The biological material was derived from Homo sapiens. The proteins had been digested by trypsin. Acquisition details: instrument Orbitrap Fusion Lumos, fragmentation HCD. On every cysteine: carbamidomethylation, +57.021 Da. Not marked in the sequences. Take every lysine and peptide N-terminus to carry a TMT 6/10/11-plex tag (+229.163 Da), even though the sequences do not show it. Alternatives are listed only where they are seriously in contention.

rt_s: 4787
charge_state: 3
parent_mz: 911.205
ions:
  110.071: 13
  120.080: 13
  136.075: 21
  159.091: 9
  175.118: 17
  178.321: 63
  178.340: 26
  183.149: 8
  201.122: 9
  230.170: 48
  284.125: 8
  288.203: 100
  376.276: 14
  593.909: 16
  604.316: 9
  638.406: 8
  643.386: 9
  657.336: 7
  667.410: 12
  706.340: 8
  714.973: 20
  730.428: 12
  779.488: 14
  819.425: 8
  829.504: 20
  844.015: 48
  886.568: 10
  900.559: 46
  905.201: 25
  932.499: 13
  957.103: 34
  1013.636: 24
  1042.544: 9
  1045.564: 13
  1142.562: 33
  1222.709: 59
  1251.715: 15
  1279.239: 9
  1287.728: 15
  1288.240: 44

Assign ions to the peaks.
mz,ion
288.20,y2+
1222.71,b15++
844.02,b8++
230.17,intact tag
900.56,b9++
957.10,b10++
905.20,precursor-H2O+++
1013.64,b11++
714.97,b6++
175.12,y1+
593.91,b4++
779.49,b7++
932.50,y8+
1279.24,b16++
201.12,int(LS)
819.43,y7+
706.34,y6+

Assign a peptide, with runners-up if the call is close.
LKKELEEELLLSSEDLR 99%

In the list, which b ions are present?
b4, b6, b7, b8, b9, b10, b11, b15 and b16.

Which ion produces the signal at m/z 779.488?
That peak, m/z 779.488, is b7++: the first 7 residues (LKKELEE), charge 2+.